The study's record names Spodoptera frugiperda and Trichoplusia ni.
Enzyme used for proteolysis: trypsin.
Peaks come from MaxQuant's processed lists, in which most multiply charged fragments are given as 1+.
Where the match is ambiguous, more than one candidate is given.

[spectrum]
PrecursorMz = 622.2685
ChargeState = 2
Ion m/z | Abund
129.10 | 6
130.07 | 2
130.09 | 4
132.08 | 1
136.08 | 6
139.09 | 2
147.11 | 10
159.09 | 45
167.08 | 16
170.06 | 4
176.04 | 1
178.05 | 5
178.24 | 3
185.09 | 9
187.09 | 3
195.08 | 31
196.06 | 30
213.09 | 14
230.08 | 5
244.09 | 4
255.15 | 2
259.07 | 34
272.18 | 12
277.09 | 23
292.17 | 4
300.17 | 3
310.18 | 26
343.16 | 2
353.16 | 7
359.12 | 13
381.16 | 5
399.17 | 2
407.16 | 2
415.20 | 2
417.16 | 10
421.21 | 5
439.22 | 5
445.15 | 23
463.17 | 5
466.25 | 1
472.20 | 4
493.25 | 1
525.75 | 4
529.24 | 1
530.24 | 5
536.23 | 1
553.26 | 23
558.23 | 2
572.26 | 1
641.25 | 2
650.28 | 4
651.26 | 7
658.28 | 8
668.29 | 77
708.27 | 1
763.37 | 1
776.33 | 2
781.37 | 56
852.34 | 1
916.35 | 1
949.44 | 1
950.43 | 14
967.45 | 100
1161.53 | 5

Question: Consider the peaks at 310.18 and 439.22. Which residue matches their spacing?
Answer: The distance between the peaks is 129.04, which fits the residue mass of glutamate (E), 129.04.

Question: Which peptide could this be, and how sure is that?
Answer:
- EM[+15.9949]WIDNEYK: high, 99%

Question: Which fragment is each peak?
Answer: 129.10 -> y1-H2O+, 130.09 -> y1-NH3+, 136.08 -> imm(Y), 147.11 -> y1+, 159.09 -> imm(W), 213.09 -> b2-CH4SO+, 230.08 -> internal DN, 244.09 -> internal NE, 259.07 -> b2-H2O+, 272.18 -> internal WI-CO, 277.09 -> b2+, 292.17 -> y2-H2O+, 300.17 -> internal WI, 310.18 -> y2+, 343.16 -> internal IDN, 359.12 -> internal DNE, 399.17 -> b3-CH4SO+, 407.16 -> internal NEY, 415.20 -> internal WID, 421.21 -> y3-H2O+, 439.22 -> y3+, 445.15 -> b3-H2O+, 463.17 -> b3+, 472.20 -> internal IDNE, 529.24 -> internal WIDN, 536.23 -> y4-NH3+, 553.26 -> y4+, 558.23 -> b4-H2O+, 650.28 -> y5-H2O+, 651.26 -> y5-NH3+, 668.29 -> y5+, 763.37 -> y6-H2O+, 781.37 -> y6+, 916.35 -> b7-H2O+, 949.44 -> y7-H2O+, 950.43 -> y7-NH3+, 967.45 -> y7+

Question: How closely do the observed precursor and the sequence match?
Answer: theoretical_mz=622.2686; error=-0.2 ppm.